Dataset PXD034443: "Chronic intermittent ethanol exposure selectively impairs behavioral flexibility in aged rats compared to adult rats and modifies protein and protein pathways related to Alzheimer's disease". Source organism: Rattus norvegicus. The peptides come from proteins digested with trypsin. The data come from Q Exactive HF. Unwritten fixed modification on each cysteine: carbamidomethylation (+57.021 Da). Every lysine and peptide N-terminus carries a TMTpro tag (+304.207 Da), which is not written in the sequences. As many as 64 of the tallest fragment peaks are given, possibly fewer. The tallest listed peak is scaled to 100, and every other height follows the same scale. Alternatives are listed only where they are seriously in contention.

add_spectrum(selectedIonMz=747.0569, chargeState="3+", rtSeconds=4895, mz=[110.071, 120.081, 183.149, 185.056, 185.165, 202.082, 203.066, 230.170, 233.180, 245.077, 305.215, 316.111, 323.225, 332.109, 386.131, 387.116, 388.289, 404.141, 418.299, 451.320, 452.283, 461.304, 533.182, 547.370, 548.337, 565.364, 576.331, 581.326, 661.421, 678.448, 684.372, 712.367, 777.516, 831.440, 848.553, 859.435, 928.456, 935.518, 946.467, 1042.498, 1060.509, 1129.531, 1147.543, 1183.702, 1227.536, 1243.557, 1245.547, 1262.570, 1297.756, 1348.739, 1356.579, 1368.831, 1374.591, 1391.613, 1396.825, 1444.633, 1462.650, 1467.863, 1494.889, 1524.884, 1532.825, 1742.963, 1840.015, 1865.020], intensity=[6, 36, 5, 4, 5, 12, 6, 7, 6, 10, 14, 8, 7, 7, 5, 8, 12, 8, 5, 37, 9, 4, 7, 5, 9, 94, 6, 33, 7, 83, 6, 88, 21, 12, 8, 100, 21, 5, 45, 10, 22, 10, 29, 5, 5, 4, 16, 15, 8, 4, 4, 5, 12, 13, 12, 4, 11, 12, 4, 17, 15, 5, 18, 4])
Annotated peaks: y1 at 451.320 | y2 at 565.364 | y3 at 678.448 | y4 at 777.516 | y5 at 848.553 | b1 at 452.283 | b2 at 581.326 | b3 at 712.367 | b4 at 859.435 | b5 at 946.467 | b6 at 1060.509 | b7 at 1147.543 | b8 at 1262.570 | b9 at 1391.613 | b10 at 1462.650 | y2-NH3 at 548.337 | y3-NH3 at 661.421 | b5-H2O at 928.456 | b6-H2O at 1042.498 | b7-H2O at 1129.531 | b8-NH3 at 1245.547 | b9-NH3 at 1374.591 | b10-H2O at 1444.633 | a3 at 684.372 | a4 at 831.440 | int(SD-H2O) at 185.056 | int(SN) at 202.082 | int(SD) at 203.066 | int(DE) at 245.077 | int(SDE) at 332.109 | int(SNSD) at 404.141 | immonium F at 120.081 | intact tag at 305.215
Possible identities:
- FEMFSNSDEAVINK, confident
Modified residues: only the fixed ones
Elemental formula: C87[13C]14H157N19[15N]4O31S
Calculated mass: 2238.1488 Da
Protein match: F-box/LRR-repeat protein 20 (Fbxl20, Q9QZH7)
Residues: 13-26
Observed mass: 2238.149 Da
Order not fixed by the main ion series: none